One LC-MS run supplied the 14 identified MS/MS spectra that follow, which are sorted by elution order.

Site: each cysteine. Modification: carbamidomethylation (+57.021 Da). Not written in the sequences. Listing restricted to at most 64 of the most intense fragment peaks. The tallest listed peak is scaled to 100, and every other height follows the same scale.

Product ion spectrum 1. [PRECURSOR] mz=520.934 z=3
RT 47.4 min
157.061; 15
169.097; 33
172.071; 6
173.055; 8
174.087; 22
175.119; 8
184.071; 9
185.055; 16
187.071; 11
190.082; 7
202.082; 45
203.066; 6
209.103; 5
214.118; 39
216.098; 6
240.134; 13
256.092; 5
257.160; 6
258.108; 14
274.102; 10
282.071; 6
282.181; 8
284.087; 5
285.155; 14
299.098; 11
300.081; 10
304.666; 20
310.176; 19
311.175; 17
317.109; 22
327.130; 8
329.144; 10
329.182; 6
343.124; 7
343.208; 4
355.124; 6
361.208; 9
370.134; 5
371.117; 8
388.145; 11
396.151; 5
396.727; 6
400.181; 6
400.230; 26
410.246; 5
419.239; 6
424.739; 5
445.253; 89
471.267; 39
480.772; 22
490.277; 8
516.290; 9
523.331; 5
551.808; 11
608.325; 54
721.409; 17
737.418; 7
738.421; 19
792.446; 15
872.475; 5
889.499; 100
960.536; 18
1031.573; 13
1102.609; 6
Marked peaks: 175.119 = y1, 343.208 = y3, 400.230 = y4, 471.267 = y5, 608.325 = y6, 304.666 = y6(2+), 721.409 = y7, 361.208 = y7(2+), 792.446 = y8, 396.727 = y8(2+), 889.499 = y9, 445.253 = y9(2+), 960.536 = y10, 480.772 = y10(2+), 1031.573 = y11, 516.290 = y11(2+), 1102.609 = y12, 551.808 = y12(2+), 202.082 = b2, 317.109 = b3, 388.145 = b4, 872.475 = y9-NH3, 184.071 = b2-H2O, 185.055 = b2-NH3, 299.098 = b3-H2O, 300.081 = b3-NH3, 370.134 = b4-H2O, 371.117 = b4-NH3, 174.087 = a2, 169.097 = int. AP, 187.071 = int. DA, 203.066 = int. SD, 209.103 = int. HA, 214.118 = int. AAA, 240.134 = int. AAP, 256.092 = int. SDA-H2O, 258.108 = int. DAA, 274.102 = int. SDA, 282.181 = int. PAI, 285.155 = int. AAAA, 329.144 = int. DAAA, 419.239 = int. PAIH, 490.277 = int. PAIHA
Candidate: NSDAAAAAPAIHAGPAR (prob. 99%)
PTMs: none; Chemical formula: C65H105N23O22; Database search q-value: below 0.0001; Species: Ruegeria pomeroyi; Neutral mass: 1559.780 Da; Order taken from the database: N1-S2, P15-A16

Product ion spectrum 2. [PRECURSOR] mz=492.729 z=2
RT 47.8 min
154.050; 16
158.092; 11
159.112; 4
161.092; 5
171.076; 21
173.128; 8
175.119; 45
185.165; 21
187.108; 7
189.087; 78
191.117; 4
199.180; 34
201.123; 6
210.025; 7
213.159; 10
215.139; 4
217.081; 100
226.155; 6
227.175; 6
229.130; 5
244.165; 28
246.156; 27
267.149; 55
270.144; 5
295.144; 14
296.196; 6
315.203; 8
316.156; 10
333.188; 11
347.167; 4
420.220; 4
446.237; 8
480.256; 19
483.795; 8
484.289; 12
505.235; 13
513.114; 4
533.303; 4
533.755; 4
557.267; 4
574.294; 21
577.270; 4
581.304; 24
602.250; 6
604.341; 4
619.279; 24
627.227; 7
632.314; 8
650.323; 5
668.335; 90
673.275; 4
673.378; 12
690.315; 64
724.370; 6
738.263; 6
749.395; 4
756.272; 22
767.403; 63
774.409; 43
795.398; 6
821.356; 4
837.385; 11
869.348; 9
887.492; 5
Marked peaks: 175.119 = y1, 347.167 = y3, 505.235 = y5, 619.279 = y6, 690.315 = y7, 837.385 = y8, 295.144 = b2, 158.092 = y1-NH3, 602.250 = y6-NH3, 267.149 = a2
Candidate: FFANGTGDR (prob. 99%)
PTMs: none; Chemical formula: C43H61N13O14; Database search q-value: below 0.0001; Species: Ruegeria pomeroyi; Neutral mass: 983.443 Da; Order taken from the database: G5-T6, G7-D8
Probable co-eluting peptide: SEVSTFSAR (2+), giving 217.081 = b2, 246.156 = y2, 333.188 = y3, 480.256 = y4, 581.304 = y5, 668.335 = y6, 767.403 = y7

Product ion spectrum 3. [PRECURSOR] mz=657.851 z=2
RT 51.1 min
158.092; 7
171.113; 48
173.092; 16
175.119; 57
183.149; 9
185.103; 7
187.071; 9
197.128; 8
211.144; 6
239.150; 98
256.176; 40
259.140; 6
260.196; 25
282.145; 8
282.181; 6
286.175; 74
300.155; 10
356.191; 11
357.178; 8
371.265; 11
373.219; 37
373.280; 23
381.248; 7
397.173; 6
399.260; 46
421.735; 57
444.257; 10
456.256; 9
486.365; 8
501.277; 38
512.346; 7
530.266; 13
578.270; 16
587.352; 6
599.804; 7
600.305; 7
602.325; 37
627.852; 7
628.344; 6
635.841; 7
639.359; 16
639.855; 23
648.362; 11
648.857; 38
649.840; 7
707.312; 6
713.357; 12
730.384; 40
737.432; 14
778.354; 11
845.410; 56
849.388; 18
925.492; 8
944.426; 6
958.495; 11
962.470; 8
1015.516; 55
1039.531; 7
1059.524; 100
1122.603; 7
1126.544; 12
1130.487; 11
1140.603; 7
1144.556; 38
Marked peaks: 175.119 = y1, 578.270 = y5, 707.312 = y6, 778.354 = y7, 849.388 = y8, 962.470 = y9, 1059.524 = y10, 530.266 = y10(2+), 256.176 = b2, 737.432 = b7, 925.492 = b9, 1039.531 = b10, 158.092 = y1-NH3, 259.140 = y2-NH3, 599.804 = y11-NH3(2+), 239.150 = b2-NH3, 282.181 = int. PLA, 600.305 = y11-NH3(2+) iso1
Candidate: VRPLAAEMGNTR (prob. 99%)
PTMs: none; Chemical formula: C54H95N19O17S; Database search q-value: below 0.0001; Species: Ruegeria pomeroyi; Neutral mass: 1313.687 Da; Order taken from the database: V1-R2, M8-G9
Probable co-eluting peptide: AVEGLDQTGAPTR (2+), giving 171.113 = b2, 300.155 = b3, 357.178 = b4, 373.219 = y3, 444.257 = y4, 501.277 = y5, 602.325 = y6, 730.384 = y7, 845.410 = y8, 958.495 = y9, 1015.516 = y10, 1144.556 = y11

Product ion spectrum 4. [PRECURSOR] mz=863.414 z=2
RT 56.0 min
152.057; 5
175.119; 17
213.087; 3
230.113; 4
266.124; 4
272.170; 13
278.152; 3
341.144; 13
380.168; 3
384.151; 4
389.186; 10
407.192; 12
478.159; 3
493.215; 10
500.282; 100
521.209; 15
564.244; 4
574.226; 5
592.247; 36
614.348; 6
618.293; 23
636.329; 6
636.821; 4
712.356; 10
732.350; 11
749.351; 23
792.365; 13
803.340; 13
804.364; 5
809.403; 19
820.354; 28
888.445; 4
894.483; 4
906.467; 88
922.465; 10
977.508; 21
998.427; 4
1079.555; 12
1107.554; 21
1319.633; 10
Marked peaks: 175.119 = y1, 500.282 = y4, 712.356 = y6, 809.403 = y7, 906.467 = y8, 977.508 = y9, 749.351 = y14(2+), 820.354 = b8, 888.445 = y8-H2O, 803.340 = b8-NH3, 792.365 = a8, 213.087 = int. DP, 266.124 = int. GHA, 380.168 = int. NGHA, 384.151 = int. PDNG, 407.192 = int. PPPD, 521.209 = int. PDNGH, 592.247 = int. PDNGHA
Candidate: IDPDNGHAPPPDPIDR (prob. 90%)
PTMs: none; Chemical formula: C74H112N22O26; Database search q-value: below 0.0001; Species: Ruegeria pomeroyi; Neutral mass: 1724.813 Da; Order taken from the database: I1-D2, P3-H7, P11-D12, P13-D15

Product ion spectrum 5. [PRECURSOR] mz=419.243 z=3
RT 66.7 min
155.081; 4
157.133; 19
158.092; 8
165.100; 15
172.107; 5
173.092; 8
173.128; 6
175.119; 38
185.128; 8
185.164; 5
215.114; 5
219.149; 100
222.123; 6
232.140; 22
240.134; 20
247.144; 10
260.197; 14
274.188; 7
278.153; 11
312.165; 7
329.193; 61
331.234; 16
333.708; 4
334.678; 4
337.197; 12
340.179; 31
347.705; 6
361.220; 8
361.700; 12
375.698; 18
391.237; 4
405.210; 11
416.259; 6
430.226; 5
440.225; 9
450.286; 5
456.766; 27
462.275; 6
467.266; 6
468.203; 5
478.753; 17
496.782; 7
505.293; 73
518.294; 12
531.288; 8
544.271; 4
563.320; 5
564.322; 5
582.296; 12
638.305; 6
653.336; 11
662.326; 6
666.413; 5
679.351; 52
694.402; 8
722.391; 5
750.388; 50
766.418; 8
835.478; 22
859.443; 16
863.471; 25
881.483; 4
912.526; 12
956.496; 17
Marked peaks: 260.197 = y2, 331.234 = y3, 912.526 = y8, 456.766 = y8(2+), 505.293 = y9(2+), 337.197 = y9(3+), 247.144 = b2, 496.782 = y9-NH3(2+), 219.149 = a2, 450.286 = int. VPPR, 564.322 = int. PPRVN, 582.296 = int. PRVND, 653.336 = int. PRVNDA, 679.351 = int. PPRVND
Candidate: FVPPRVNDALK (prob. 90%)
PTMs: none; Chemical formula: C58H94N16O15; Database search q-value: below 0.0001; Species: Ruegeria pomeroyi; Neutral mass: 1254.707 Da; Order taken from the database: F1-V2, P4-D8, L10-K11
Probable co-eluting peptide: AKTQDFTAIMK (3+), giving 278.153 = y2, 391.237 = y3, 462.275 = y4, 544.271 = b5, 563.320 = y5

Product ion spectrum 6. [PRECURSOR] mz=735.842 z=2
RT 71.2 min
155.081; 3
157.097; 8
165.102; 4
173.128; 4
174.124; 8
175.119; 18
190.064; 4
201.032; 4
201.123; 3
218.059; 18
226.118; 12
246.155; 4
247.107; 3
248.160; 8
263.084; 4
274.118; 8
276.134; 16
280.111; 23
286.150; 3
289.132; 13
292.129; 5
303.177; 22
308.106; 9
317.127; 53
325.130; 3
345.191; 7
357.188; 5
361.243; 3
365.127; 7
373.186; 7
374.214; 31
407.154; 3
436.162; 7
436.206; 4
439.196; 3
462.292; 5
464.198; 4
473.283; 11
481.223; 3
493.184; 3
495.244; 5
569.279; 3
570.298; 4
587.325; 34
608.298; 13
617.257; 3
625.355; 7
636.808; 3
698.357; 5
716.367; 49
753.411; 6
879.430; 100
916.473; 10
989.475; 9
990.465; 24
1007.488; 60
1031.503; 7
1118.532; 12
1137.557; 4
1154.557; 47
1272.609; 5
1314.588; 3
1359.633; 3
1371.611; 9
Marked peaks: 175.119 = y1, 246.155 = y2, 303.177 = y3, 374.214 = y4, 473.283 = y5, 587.325 = y6, 716.367 = y7, 879.430 = y8, 1007.488 = y9, 1154.557 = y10, 1314.588 = y11, 1371.611 = y12, 157.097 = b2, 317.127 = b3, 464.198 = b4, 286.150 = y3-NH3, 357.188 = y4-NH3, 570.298 = y6-NH3, 698.357 = y7-H2O, 989.475 = y9-H2O, 990.465 = y9-NH3, 495.244 = y9-H2O(2+), 289.132 = a3, 190.064 = int. GC-CO, 218.059 = int. GC, 276.134 = int. FQ, 280.111 = int. CF-CO, 292.129 = int. QY, 308.106 = int. CF, 365.127 = int. GCF, 407.154 = int. YEN, 436.162 = int. CFQ, 439.196 = int. FQY, 493.184 = int. GCFQ
Candidate: VGCFQYENVAGAR (prob. 99%)
PTMs: only the fixed ones; Chemical formula: C63H95N19O20S; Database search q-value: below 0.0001; Species: Ruegeria pomeroyi; Neutral mass: 1469.669 Da; Order taken from the database: none

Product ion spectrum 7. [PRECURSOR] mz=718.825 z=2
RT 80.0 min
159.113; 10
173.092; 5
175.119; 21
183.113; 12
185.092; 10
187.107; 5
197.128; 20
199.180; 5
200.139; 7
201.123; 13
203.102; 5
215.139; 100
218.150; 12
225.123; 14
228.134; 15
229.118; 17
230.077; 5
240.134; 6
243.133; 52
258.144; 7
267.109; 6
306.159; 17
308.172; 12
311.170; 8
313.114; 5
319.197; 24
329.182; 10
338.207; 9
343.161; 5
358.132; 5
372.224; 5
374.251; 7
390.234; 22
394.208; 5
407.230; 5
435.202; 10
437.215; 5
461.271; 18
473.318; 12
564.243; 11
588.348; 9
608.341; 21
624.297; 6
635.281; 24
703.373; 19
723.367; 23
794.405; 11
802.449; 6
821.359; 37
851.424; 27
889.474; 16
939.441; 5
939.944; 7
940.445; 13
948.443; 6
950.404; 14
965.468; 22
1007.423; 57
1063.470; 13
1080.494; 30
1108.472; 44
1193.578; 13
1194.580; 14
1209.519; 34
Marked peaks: 175.119 = y1, 306.159 = y2, 435.202 = y3, 564.243 = y4, 635.281 = y5, 821.359 = y6, 950.404 = y7, 1007.423 = y8, 1108.472 = y9, 1209.519 = y10, 228.134 = b3, 329.182 = b4, 311.170 = b4-H2O, 200.139 = a3, 240.134 = int. GVT-H2O, 258.144 = int. GVT
Candidate: AGVTTGEWAEEMR (prob. 99%)
PTMs: none; Chemical formula: C60H93N17O22S; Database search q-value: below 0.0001; Species: Ruegeria pomeroyi; Neutral mass: 1435.635 Da; Order taken from the database: A1-V3
Probable co-eluting peptide: ELLDNGADFAATAK (2+), giving 218.150 = y2, 243.133 = b2, 319.197 = y3, 390.234 = y4, 461.271 = y5, 608.341 = y6, 723.367 = y7, 794.405 = y8, 851.424 = y9, 965.468 = y10, 1080.494 = y11, 1193.578 = y12

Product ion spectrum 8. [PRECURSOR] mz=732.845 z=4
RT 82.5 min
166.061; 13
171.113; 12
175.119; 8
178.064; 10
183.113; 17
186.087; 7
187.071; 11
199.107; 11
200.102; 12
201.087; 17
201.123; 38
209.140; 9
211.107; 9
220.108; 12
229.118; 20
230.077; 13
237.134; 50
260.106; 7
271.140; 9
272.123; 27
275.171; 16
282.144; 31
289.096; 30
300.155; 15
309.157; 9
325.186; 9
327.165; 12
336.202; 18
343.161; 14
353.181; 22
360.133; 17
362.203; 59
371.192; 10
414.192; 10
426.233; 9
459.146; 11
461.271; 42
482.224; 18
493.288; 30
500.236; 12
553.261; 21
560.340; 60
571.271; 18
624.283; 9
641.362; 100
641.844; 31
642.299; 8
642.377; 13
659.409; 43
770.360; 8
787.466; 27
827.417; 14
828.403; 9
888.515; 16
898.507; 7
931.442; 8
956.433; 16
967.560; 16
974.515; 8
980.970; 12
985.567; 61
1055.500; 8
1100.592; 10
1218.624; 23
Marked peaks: 275.171 = y3, 362.203 = y4, 461.271 = y5, 560.340 = y6, 659.409 = y7, 787.466 = y8, 888.515 = y9, 985.567 = y10, 493.288 = y10(2+), 1100.592 = y11, 229.118 = b2, 300.155 = b3, 371.192 = b4, 500.236 = b5, 571.271 = b6, 770.360 = b8, 956.433 = b10, 1055.500 = b11, 642.377 = y7-NH3, 967.560 = y10-H2O, 211.107 = b2-H2O, 282.144 = b3-H2O, 353.181 = b4-H2O, 482.224 = b5-H2O, 553.261 = b6-H2O, 201.123 = a2, 171.113 = int. VA, 186.087 = int. QG, 187.071 = int. GE, 199.107 = int. PT, 200.102 = int. AQ, 201.087 = int. AE, 230.077 = int. ND, 260.106 = int. VC, 271.140 = int. AAQ, 272.123 = int. AAE, 289.096 = int. CQ, 309.157 = int. PTQ-H2O, 327.165 = int. PTQ, 343.161 = int. AAEA, 360.133 = int. CQA, 426.233 = int. PTQV, 459.146 = int. NDND
Candidate: EVAAEAAQGEVCQAANDNDPTQVVVSGAK (prob. 99%)
PTMs: only the fixed ones; Chemical formula: C119H194N36O48S; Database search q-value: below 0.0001; Species: Ruegeria pomeroyi; Neutral mass: 2927.351 Da; Order taken from the database: E1-V2, A7-Q8, G9-E10, C12-N18, G27-K29

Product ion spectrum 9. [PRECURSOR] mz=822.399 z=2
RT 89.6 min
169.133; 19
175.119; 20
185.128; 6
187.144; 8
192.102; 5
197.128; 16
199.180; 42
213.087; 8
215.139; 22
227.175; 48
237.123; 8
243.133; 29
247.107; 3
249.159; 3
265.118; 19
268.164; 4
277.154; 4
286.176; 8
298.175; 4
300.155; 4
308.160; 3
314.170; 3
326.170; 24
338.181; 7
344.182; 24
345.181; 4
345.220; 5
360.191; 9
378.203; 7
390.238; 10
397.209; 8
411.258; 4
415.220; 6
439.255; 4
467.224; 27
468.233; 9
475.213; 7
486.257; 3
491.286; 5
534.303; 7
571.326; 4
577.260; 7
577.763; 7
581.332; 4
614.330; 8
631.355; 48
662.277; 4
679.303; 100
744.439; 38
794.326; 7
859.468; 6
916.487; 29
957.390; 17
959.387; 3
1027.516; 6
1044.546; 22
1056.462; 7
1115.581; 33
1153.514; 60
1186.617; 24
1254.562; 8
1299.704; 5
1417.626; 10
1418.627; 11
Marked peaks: 175.119 = y1, 467.224 = y3, 679.303 = y5, 794.326 = y6, 957.390 = y7, 1056.462 = y8, 1153.514 = y9, 577.260 = y9(2+), 1254.562 = y10, 1417.626 = y11, 227.175 = b2, 390.238 = b3, 491.286 = b4, 662.277 = y5-NH3, 1044.546 = b9-H2O, 199.180 = a2, 169.133 = int. PV-CO, 197.128 = int. PV, 213.087 = int. DP, 237.123 = int. YT-CO, 247.107 = int. YT-H2O, 249.159 = int. LY-CO, 265.118 = int. YT, 277.154 = int. LY, 298.175 = int. TPV, 360.191 = int. PVY, 378.203 = int. LYT, 577.763 = y9(2+) iso1, 1418.627 = y11 iso1
Candidate: ILYTPVYDPDYER (prob. 99%)
PTMs: none; Chemical formula: C77H110N16O24; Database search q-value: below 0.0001; Species: Ruegeria pomeroyi; Neutral mass: 1642.783 Da; Order taken from the database: P9-D10, Y11-E12
Probable co-eluting peptide: LETLAAQGDLPPVYR (2+), giving 243.133 = b2, 338.181 = y2, 344.182 = b3, 534.303 = y4, 631.355 = y5, 744.439 = y6, 859.468 = y7, 916.487 = y8, 1115.581 = y10, 1186.617 = y11, 1299.704 = y12

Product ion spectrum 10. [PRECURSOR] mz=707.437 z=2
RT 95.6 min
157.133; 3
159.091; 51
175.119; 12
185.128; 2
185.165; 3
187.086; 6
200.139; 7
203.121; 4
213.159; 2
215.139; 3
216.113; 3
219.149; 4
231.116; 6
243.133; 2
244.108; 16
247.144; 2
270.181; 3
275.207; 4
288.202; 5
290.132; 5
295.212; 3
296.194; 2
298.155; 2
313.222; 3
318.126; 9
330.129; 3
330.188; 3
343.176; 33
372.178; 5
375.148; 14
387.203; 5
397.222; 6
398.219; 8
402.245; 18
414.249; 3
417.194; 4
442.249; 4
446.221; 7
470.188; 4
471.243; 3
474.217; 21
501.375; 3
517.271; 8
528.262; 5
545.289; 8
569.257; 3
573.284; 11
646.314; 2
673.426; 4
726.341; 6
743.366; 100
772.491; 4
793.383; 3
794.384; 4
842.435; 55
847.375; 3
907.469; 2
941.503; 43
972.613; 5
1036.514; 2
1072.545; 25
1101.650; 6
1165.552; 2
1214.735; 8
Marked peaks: 275.207 = y2, 501.375 = y4, 673.426 = y6, 772.491 = y7, 972.613 = y9, 1101.650 = y10, 1214.735 = y11, 200.139 = b2, 313.222 = b3, 295.212 = b3-H2O, 296.194 = b3-NH3
Candidate: AKLESLVGDLIKK (prob. 90%)
PTMs: none; Chemical formula: C64H116N16O19; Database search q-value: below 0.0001; Species: Ruegeria pomeroyi; Neutral mass: 1412.859 Da; Order taken from the database: A1-K2, S5-L6, G8-D9
Probable co-eluting peptide: VGWMVVPEDQVR (2+), giving 175.119 = y1, 343.176 = b3, 402.245 = y3, 474.217 = b4, 517.271 = y4, 573.284 = b5, 646.314 = y5, 743.366 = y6, 842.435 = y7, 941.503 = y8, 1072.545 = y9

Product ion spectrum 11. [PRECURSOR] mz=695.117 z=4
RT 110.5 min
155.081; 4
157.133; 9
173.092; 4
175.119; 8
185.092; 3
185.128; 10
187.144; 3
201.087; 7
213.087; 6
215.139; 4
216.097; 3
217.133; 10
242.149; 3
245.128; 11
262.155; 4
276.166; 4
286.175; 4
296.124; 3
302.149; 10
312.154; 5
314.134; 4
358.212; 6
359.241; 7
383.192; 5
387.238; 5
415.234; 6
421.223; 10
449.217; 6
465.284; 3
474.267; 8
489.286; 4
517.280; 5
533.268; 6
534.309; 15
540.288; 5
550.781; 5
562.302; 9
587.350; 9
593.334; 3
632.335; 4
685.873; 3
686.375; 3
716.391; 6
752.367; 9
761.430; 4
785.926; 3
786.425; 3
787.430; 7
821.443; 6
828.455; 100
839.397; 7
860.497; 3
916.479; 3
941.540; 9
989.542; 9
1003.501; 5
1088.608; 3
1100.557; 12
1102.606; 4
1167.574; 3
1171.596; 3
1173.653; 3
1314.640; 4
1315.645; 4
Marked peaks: 175.119 = y1, 359.241 = y3, 474.267 = y4, 587.350 = y5, 716.391 = y6, 787.430 = y7, 916.479 = y8, 1003.501 = y9, 1100.557 = y10, 550.781 = y10(2+), 1171.596 = y11, 215.139 = b2, 465.284 = b4, 761.430 = b7, 860.497 = b8, 989.542 = b9, 1173.653 = b11, 685.873 = b13-H2O(2+), 187.144 = a2, 296.124 = int. PSE-H2O, 314.134 = int. PSE, 686.375 = b13-H2O(2+) iso1
Candidate: TLIHPAQVEIANTAFAPSEAEIDLAR (prob. 99%)
PTMs: none; Chemical formula: C123H197N33O40; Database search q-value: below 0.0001; Species: Ruegeria pomeroyi; Neutral mass: 2776.439 Da; Order taken from the database: T1-L2, I3-H4, P5-Q7, I10-A11, N12-F15, L24-A25
Probable co-eluting peptide: FGPFLPVVGAETR (2+), giving 276.166 = y2, 302.149 = b3, 449.217 = b4, 533.268 = y5, 562.302 = b5, 632.335 = y6, 828.455 = y8, 941.540 = y9, 1088.608 = y10

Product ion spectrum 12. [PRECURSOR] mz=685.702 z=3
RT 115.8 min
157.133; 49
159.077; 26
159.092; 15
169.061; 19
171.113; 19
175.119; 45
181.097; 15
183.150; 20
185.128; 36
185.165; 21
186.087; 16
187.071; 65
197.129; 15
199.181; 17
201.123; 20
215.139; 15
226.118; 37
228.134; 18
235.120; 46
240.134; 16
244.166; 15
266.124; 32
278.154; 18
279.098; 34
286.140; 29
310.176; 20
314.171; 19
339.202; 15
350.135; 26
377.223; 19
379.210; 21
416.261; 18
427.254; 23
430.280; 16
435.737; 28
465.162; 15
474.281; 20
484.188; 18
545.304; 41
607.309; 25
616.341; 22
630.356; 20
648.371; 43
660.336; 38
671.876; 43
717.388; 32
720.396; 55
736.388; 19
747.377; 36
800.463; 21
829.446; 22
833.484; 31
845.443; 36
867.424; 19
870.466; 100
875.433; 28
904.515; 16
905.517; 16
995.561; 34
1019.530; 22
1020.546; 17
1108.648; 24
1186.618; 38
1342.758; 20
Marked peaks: 310.176 = y2, 648.371 = y5, 995.561 = y8, 1108.648 = y9, 1342.758 = y11, 671.876 = y11(2+), 736.388 = y12(2+), 187.071 = b2, 286.140 = b3, 169.061 = b2-H2O, 159.077 = a2
Candidate: EGVLNAEPHISFLPQLYK (prob. 90%)
PTMs: none; Chemical formula: C96H147N23O27; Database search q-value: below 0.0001; Species: Ruegeria pomeroyi; Neutral mass: 2054.084 Da; Order taken from the database: E1-G2, L4-A6, P8-H9, S11-L13, P14-L16, Y17-K18
Probable co-eluting peptide: AIELIDAGGESMPLDDLAAR (3+), giving 175.119 = y1, 185.128 = b2, 314.171 = b3, 427.254 = b4, 430.280 = y4, 545.304 = y5, 870.466 = y8

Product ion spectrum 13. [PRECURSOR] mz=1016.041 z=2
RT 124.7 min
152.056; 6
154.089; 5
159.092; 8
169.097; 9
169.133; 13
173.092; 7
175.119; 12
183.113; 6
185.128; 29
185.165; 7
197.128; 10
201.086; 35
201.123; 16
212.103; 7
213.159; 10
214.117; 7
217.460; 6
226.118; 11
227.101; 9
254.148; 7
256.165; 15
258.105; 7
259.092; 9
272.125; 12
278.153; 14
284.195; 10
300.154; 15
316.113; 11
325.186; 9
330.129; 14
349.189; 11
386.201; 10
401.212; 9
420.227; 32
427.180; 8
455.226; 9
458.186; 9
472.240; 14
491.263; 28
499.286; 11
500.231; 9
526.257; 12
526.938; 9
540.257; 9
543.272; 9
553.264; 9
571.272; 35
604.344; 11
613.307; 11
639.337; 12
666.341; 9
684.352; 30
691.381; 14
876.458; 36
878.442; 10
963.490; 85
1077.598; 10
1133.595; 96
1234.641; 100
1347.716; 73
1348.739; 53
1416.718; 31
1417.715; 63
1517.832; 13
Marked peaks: 278.153 = y2, 349.189 = y3, 420.227 = y4, 491.263 = y5, 604.344 = y6, 691.381 = y7, 876.458 = y10, 963.490 = y11, 1133.595 = y13, 1234.641 = y14, 1347.716 = y15, 1517.832 = y17, 185.128 = b2, 256.165 = b3, 571.272 = b6, 684.352 = b7, 553.264 = b6-H2O, 666.341 = b7-H2O, 543.272 = a6, 173.092 = int. AE-CO, 183.113 = int. IS-H2O, 201.086 = int. AE, 201.123 = int. IS, 214.117 = int. AAA, 259.092 = int. EE, 272.125 = int. AAE, 284.195 = int. GIL, 300.154 = int. EGI, 316.113 = int. EEG, 330.129 = int. AEE
Candidate: LAAEEGILTGISGGASLAAAMK (prob. 99%)
PTMs: none; Chemical formula: C87H151N23O30S; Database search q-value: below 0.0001; Species: Ruegeria pomeroyi; Neutral mass: 2030.067 Da; Order taken from the database: L1-A2, G10-I11, G13-A15, M21-K22

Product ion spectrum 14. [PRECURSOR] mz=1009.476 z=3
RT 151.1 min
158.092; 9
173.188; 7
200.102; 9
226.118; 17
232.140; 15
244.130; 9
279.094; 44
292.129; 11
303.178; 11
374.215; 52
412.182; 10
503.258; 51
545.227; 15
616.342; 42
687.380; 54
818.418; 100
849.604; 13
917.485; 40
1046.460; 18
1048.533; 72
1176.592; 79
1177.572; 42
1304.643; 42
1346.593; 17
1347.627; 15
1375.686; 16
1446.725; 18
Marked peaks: 232.140 = y2, 303.178 = y3, 374.215 = y4, 503.258 = y5, 616.342 = y6, 687.380 = y7, 818.418 = y8, 917.485 = y9, 1048.533 = y10, 1176.592 = y11, 1304.643 = y12, 1375.686 = y13, 1446.725 = y14, 244.130 = b3, 545.227 = b6, 1346.593 = b14, 158.092 = y1-NH3, 226.118 = b3-H2O, 412.182 = b5-H2O, 200.102 = int. AQ, 292.129 = int. GYA
Candidate: AATGEDPQGFAMLGYAAAQQMVMALEAAGR (prob. 99%)
PTMs: none; Chemical formula: C129H204N36O42S3; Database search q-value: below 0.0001; Species: Ruegeria pomeroyi; Neutral mass: 3025.406 Da; Order taken from the database: A1-T3, G4-D6, P7-G14, Y15-A16, G29-R30

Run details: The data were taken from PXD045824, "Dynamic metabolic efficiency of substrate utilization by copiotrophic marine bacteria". Species in the dataset: Alteromonas macleodii and Ruegeria pomeroyi DSS-3. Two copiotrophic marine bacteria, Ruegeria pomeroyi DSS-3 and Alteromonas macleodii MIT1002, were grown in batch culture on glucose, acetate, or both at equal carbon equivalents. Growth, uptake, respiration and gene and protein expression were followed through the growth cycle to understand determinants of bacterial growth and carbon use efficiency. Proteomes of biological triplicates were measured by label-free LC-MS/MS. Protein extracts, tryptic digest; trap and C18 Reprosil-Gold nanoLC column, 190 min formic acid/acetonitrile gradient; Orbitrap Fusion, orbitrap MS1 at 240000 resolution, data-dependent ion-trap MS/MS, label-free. Sample details: strain: DSS-3; material: cells; medium: acetate. The enzyme used for digestion was trypsin. The instrument used was Orbitrap Fusion.